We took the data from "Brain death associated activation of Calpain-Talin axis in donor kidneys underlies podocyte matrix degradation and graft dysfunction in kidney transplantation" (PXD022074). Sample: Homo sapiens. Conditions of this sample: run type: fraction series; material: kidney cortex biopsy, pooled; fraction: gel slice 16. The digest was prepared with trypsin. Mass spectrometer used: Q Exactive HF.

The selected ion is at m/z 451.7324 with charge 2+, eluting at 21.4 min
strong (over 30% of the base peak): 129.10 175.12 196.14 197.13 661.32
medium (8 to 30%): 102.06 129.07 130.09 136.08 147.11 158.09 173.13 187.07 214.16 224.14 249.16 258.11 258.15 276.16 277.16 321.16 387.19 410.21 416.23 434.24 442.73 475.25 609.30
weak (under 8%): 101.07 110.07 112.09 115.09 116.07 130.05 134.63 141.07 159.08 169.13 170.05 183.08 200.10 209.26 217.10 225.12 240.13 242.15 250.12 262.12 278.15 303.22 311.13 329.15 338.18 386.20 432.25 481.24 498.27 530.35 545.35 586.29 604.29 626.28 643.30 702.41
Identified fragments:
147.11	y1+ +K
276.16	y2+ +E
475.25	y4+ +AQ
604.29	y5+ +E
661.32	y6+ +G
242.15	b2+ +QI
129.10	y1-H2O+
130.09	y1-NH3+
258.15	y2-H2O+
386.20	y3-H2O+
387.19	y3-NH3+
586.29	y5-H2O+
643.30	y6-H2O+
224.14	b2-H2O+
225.12	b2-NH3+
410.21	b4-H2O+
481.24	b5-H2O+
609.30	b6-H2O+
101.07	a1+
214.16	a2+
442.73	prec-H2O++
258.11	internal GEA
311.13	internal EAQ-H2O
329.15	internal EAQ
102.06	imm. E
Leading candidate: QIGEAQEK
Estimated confidence: 0.99
Could also be: none in contention
PTMs: none | Calculated monoisotopic mass: 901.4505 Da | Error: -0.3 ppm | Matched intensity: 42% | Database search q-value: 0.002 | Observed mass: 901.450 Da | Order not fixed by the main ion series: Q1-I2, A5-Q6